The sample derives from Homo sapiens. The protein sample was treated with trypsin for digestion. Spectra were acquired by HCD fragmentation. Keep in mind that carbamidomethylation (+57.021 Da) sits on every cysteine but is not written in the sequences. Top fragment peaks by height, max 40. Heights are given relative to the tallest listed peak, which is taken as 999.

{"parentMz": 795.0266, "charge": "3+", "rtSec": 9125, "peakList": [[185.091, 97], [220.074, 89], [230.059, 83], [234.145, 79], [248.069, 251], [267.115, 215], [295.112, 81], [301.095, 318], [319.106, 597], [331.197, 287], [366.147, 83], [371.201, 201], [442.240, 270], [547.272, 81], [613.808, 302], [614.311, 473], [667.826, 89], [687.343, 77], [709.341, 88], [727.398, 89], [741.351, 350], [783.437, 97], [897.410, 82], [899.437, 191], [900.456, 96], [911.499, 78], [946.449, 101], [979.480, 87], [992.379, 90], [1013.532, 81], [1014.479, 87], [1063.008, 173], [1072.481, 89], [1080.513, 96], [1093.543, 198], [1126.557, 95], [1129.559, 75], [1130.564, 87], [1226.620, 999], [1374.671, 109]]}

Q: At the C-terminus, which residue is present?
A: Lysine [K].

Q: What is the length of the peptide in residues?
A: 21 residues.

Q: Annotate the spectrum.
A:
y11 1226.620
b3 319.106
b3-H2O 301.095
y11^2 613.808
y4 442.240
b2 248.069
y3 371.201
y7 783.437
internal PS 185.091
b9-H2O 992.379
a2 220.074
y10 iso1 1130.564
b2-H2O 230.059
y2 234.145
y8 911.499
y12^2 687.343
y10 1129.559

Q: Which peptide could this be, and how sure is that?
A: CSALSCTETFPSMQELVAHSK
Conf.: 0.99

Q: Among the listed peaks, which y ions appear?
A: y2, y3, y4, y7, y8, y10, y11 and y12.